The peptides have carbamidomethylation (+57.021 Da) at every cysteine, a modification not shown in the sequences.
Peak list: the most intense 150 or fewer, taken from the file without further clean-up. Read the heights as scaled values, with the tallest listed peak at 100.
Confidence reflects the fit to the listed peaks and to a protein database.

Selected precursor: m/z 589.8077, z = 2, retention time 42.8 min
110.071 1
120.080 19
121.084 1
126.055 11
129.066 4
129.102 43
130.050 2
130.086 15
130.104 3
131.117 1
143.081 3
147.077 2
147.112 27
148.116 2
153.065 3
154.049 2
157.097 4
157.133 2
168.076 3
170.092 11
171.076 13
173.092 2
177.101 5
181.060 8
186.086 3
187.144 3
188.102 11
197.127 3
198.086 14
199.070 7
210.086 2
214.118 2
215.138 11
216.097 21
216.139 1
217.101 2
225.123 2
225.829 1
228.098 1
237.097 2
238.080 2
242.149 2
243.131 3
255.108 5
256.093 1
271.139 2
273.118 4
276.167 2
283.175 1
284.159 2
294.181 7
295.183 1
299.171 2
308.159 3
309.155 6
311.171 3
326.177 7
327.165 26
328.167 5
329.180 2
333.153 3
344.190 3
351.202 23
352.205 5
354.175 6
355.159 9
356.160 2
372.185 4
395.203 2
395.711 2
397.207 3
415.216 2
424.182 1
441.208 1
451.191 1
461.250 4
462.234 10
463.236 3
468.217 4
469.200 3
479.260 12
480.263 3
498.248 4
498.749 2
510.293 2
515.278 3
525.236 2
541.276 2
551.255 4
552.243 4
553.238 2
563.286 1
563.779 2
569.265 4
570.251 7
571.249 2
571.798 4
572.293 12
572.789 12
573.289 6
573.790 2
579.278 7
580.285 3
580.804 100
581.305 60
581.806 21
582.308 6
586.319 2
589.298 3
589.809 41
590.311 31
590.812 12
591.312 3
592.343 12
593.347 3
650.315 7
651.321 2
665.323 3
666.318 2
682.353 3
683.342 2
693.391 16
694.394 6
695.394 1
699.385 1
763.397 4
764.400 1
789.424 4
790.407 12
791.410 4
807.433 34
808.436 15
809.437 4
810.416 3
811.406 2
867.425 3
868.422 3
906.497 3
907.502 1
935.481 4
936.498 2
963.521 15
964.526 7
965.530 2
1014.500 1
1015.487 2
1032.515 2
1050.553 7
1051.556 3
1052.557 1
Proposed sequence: QSGVNTLQGFK
Assignment confidence: 99%
Calculated monoisotopic mass: 1177.6091 Da
Precursor error: -7.0 ppm
Source protein: Bromodomain-containing protein 7 (BRD7, Q9NPI1)
Taxon: Homo sapiens
Measured neutral mass: 1177.601 Da
Peptide ends: one end was not made by the enzyme
Order not shown by the fragments: none
Interpreted peaks: 120.08: immonium F; 121.08: immonium F M+1; 129.10: y1-H2O; 130.09: y1-NH3; 130.10: y1-H2O M+1; 147.11: y1; 148.12: y1 M+1; 157.10: int. GV; 186.09: int. QG; 187.14: int. TL-CO; 188.10: a2; 197.13: int. TL-H2O; 198.09: b2-H2O; 199.07: b2-NH3; 214.12: int. VN; 215.14: int. TL; 216.10: b2; 217.10: b2 M+1; 242.15: int. LQ; 255.11: b3-H2O; 256.09: b3-NH3; 271.14: int. GVN; 273.12: b3; 276.17: y2-H2O; 294.18: y2; 295.18: y2 M+1; 299.17: int. LQG; 311.17: int. NTL-H2O; 329.18: int. NTL; 333.15: int. QGF; 344.19: a4; 351.20: y3; 352.21: y3 M+1; 354.18: b4-H2O; 355.16: b4-NH3; 356.16: b4-NH3 M+1; 372.19: b4; 395.71: y7-NH3++; 461.25: y4-H2O; 462.23: y4-NH3; 463.24: y4-NH3 M+1; 468.22: b5-H2O; 469.20: b5-NH3; 479.26: y4; 480.26: y4 M+1; 569.27: b6-H2O; 570.25: b6-NH3; 571.25: b6-NH3 M+1; 580.80: parent-H2O++; 581.31: parent-H2O++ M+1; 581.81: parent-H2O++ M+2; 582.31: parent-H2O++ M+3; 589.81: parent++; 590.31: parent++ M+1; 590.81: parent++ M+2; 591.31: parent++ M+3; 592.34: y5; 593.35: y5 M+1; 682.35: b7-H2O; 693.39: y6; 694.39: y6 M+1; 695.39: y6 M+2; 789.42: y7-H2O; 790.41: y7-NH3; 791.41: y7-NH3 M+1; 807.43: y7; 808.44: y7 M+1; 809.44: y7 M+2; 867.43: b9-H2O; 868.42: b9-H2O M+1; 906.50: y8; 907.50: y8 M+1; 963.52: y9; 964.53: y9 M+1; 965.53: y9 M+2; 1014.50: b10-H2O; 1015.49: b10-NH3; 1032.52: b10; 1050.55: y10; 1051.56: y10 M+1; 1052.56: y10 M+2

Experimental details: The sample was obtained from Homo sapiens. Experimental condition: strain: Expi293F; material: purified recombinant PBAF complex bound to acetylated nucleosome; treatment: DSS cross-linking with ADP-BeF3. The sample was digested using trypsin. Fragmentation was carried out by HCD, with Q Exactive as the instrument.